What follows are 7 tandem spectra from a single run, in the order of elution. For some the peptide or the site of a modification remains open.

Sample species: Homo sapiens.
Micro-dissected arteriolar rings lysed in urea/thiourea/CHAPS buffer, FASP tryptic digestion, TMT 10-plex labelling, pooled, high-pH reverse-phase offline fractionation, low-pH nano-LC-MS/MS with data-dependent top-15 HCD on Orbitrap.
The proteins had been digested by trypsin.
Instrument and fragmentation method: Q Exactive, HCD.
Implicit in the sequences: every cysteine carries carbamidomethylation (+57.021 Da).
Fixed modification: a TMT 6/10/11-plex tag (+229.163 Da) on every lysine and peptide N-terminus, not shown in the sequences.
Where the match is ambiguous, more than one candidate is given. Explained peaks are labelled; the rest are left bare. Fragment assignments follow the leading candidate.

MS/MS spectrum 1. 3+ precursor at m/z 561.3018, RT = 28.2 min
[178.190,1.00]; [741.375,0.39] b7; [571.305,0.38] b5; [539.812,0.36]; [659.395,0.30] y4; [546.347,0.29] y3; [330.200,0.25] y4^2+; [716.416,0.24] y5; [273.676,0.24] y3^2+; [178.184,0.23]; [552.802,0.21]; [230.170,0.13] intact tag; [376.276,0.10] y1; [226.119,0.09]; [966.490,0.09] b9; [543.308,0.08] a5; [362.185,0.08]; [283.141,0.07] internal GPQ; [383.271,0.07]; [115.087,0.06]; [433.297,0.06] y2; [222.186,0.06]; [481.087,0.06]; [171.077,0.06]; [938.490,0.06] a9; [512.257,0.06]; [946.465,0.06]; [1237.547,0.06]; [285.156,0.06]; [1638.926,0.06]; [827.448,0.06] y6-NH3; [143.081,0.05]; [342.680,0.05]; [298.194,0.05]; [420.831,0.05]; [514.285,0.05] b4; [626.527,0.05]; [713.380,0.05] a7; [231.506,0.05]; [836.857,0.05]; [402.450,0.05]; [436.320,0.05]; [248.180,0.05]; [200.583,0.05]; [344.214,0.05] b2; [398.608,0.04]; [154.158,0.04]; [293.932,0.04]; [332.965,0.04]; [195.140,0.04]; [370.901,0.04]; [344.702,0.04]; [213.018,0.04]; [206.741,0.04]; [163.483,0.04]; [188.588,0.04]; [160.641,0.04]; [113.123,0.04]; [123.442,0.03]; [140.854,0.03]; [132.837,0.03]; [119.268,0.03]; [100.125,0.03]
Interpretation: GGP[Oxidation]GGP[Oxidation]GPQGP[Oxidation]P[Oxidation]GK
Reliability: 0.75

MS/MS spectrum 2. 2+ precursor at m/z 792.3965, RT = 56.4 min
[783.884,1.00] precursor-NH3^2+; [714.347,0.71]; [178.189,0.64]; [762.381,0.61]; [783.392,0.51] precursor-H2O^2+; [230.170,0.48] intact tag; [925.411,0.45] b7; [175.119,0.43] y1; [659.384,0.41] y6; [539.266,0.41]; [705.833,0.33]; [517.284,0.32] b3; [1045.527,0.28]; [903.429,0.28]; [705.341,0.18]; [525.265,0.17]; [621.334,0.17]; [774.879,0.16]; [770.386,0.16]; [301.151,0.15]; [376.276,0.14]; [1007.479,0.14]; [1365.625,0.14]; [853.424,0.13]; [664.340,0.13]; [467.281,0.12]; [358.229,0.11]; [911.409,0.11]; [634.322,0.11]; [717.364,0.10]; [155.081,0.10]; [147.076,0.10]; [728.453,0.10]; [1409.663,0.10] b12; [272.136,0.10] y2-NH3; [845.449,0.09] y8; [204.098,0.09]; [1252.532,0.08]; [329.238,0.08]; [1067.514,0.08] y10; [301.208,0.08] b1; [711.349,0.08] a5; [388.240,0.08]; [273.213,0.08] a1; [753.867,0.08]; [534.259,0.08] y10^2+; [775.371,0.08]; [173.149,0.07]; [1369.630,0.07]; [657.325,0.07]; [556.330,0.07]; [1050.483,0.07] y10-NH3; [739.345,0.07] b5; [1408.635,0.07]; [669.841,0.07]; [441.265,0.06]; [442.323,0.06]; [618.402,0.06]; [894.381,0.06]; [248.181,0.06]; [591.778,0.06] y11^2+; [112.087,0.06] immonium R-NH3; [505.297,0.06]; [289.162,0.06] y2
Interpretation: ATDAEADVASLNR plus a sodium ion in place of a proton (+21.982 Da), site not determined
Reliability: 0.90

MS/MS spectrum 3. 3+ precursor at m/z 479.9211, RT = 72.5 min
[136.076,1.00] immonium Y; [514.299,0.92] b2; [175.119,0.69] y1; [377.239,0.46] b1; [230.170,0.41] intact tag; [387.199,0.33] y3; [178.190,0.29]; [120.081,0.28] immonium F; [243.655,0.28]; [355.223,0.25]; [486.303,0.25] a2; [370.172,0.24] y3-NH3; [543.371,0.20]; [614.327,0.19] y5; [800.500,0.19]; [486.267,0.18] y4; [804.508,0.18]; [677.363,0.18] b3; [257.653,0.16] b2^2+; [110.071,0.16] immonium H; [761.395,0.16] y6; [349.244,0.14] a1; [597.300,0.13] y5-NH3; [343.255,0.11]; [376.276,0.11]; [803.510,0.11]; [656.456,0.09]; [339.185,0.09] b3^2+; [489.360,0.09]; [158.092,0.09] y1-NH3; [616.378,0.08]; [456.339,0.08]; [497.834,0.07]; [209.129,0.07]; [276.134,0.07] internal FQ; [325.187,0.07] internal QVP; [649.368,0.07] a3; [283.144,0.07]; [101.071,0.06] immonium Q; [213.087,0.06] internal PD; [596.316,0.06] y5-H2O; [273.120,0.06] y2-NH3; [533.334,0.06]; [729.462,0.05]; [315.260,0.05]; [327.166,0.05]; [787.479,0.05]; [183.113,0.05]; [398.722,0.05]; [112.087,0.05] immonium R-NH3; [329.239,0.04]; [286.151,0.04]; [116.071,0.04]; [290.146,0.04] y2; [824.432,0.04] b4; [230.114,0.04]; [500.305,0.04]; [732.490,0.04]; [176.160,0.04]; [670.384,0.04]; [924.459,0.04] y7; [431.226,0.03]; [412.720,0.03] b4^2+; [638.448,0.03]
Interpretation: FHYFQVPDR
Reliability: 0.99

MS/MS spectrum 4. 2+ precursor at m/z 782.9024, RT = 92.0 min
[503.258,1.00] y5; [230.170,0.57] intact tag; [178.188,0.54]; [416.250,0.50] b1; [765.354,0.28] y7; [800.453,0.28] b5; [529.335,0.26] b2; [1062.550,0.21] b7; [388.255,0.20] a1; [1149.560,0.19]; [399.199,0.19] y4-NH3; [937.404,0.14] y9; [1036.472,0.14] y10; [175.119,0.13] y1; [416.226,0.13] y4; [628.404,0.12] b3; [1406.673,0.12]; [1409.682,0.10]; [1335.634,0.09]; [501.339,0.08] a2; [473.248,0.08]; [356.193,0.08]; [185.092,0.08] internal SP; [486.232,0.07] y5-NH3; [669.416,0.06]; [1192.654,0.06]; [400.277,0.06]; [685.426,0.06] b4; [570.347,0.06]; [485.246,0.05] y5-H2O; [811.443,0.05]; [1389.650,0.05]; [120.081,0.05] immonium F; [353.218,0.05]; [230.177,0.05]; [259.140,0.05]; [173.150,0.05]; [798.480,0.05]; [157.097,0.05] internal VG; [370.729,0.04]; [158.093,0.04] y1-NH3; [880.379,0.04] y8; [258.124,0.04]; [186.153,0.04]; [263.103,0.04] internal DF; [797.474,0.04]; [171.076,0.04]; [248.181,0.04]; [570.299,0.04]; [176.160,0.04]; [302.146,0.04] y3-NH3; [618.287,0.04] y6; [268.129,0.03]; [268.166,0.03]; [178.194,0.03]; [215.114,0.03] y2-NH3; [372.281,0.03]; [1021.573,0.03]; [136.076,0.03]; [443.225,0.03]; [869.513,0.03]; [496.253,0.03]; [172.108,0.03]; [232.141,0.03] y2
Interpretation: WIVGDFDSPSGR
Reliability: 0.99

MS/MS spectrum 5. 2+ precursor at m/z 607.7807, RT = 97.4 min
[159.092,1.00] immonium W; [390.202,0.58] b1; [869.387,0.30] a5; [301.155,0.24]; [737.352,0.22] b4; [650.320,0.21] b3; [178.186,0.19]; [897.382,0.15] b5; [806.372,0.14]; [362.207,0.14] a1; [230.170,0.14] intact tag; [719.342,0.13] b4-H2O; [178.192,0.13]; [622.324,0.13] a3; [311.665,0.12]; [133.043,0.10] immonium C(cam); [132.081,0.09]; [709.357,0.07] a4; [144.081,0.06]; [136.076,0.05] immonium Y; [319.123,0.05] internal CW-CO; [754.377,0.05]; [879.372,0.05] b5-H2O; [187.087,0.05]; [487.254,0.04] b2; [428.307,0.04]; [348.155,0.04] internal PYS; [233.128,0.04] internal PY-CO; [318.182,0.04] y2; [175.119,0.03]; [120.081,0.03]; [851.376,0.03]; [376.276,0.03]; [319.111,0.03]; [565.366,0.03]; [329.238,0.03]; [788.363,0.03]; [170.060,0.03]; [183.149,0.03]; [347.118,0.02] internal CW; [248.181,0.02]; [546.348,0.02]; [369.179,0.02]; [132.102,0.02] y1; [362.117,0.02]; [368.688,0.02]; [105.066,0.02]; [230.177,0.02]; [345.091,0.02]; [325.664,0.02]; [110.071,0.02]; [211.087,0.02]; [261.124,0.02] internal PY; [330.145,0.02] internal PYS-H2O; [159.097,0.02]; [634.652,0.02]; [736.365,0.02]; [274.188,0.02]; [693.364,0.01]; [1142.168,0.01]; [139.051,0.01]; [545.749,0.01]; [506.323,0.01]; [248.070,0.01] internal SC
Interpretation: CPYSCWL
Reliability: 0.99

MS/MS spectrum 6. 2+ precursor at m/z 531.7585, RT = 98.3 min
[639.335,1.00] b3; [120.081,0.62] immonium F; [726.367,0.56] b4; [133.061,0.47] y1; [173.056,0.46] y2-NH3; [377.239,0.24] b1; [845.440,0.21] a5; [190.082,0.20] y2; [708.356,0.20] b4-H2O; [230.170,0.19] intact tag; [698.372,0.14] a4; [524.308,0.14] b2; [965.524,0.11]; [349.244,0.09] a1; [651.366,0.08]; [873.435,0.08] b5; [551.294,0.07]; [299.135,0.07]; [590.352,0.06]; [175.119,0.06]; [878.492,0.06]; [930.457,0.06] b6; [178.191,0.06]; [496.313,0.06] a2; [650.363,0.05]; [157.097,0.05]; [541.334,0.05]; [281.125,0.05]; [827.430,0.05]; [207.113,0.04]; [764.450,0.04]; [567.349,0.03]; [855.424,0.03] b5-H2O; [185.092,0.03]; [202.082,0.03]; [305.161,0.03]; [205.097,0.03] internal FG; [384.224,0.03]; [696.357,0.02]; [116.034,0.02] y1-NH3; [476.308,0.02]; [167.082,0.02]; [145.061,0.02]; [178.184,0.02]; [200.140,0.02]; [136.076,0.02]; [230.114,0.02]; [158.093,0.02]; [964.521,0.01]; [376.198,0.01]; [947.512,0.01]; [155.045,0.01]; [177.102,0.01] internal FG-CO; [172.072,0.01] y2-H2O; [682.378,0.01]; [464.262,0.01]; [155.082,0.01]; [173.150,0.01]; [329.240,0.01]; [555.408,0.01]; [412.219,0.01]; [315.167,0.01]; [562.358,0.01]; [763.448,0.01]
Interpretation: FFDSFGN
Reliability: 0.99

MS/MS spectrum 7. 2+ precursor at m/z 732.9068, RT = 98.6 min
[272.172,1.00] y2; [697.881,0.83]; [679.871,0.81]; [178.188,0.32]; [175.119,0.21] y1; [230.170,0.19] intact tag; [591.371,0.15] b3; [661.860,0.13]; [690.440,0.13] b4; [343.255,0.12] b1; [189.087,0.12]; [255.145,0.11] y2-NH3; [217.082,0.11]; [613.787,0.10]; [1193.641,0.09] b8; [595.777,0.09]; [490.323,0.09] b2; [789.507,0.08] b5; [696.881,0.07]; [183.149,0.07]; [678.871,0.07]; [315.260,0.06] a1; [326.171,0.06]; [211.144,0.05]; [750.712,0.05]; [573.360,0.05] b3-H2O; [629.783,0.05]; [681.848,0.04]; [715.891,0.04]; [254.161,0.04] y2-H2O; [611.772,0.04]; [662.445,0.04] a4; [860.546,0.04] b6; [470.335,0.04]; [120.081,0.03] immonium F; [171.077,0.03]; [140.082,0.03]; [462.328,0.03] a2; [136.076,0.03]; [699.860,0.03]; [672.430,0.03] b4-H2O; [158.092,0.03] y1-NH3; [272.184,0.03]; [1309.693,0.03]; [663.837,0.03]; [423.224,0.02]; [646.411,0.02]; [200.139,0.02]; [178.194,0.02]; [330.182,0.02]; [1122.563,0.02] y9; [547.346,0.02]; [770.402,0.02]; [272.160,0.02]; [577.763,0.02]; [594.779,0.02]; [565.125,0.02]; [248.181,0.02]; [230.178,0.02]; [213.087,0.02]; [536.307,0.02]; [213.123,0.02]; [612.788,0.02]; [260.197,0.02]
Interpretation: LFTVVAW[Dioxidation]DPR
Reliability: 0.90